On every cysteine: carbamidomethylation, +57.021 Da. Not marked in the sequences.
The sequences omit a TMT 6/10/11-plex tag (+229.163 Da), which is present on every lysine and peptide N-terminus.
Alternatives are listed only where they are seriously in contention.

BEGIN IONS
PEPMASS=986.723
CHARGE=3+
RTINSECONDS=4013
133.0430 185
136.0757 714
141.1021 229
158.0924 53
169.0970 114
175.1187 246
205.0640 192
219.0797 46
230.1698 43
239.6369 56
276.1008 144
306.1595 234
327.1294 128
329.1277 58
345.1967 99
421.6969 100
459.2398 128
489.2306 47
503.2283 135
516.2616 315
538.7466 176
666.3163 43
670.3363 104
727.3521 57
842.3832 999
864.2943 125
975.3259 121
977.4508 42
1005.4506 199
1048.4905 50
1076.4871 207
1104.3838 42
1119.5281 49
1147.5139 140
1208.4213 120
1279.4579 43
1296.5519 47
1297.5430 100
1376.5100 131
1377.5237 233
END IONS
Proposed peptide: DGGGPGGDYAAM(ox)GACPASEQGY(ph)EEMR
Confidence: 99%
Other candidates: nothing close
Calculated mass: 2957.1506 Da
Explained intensity: 85%
Bonds covered: 15 of 25
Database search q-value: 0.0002
From protein: Receptor tyrosine-protein kinase erbB-3 (ERBB3, P21860)
Residues whose order the peaks leave open: P5-G6, M12-C15, S18-Q20, G21-E24
Interpreted peaks:
mz,ion
133.04,Imm-C(cam)
136.08,Imm-Y
141.10,internal-PA-CO
158.09,y1-NH3
169.10,internal-PA
175.12,y1
205.06,internal-M(ox)G
219.08,internal-AM(ox)
230.17,cleaved tag
276.10,internal-AM(ox)G
306.16,y2
327.13,internal-PGGD
329.13,internal-ACP
345.20,b1
459.24,b3
516.26,b4
670.34,b6
727.35,b7
842.38,b8
864.29,y6
975.33,y7-NH3
977.45,a9
1005.45,b9
1048.49,a10
1076.49,b10
1104.38,y8-NH3
1119.53,a11
1147.51,b11
1208.42,y9
1279.46,y10
1376.51,y11

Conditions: This sample is of Homo sapiens origin. The study examines tyrosine kinase signaling networks downstream of HER2 inhibition in HER2-positive breast cancer cells, using a HER2-targeting DARPin, to look for a common adaptive response program. Phosphotyrosine peptides were enriched and quantified label-free by LC-MS. The sample: material: epithelial cells; health: HER2-positive breast cancer; extract: phosphotyrosine immunoprecipitation and IMAC phosphopeptide enrichment. enzyme=trypsin. Precursors were fragmented using HCD; instrument: Q Exactive.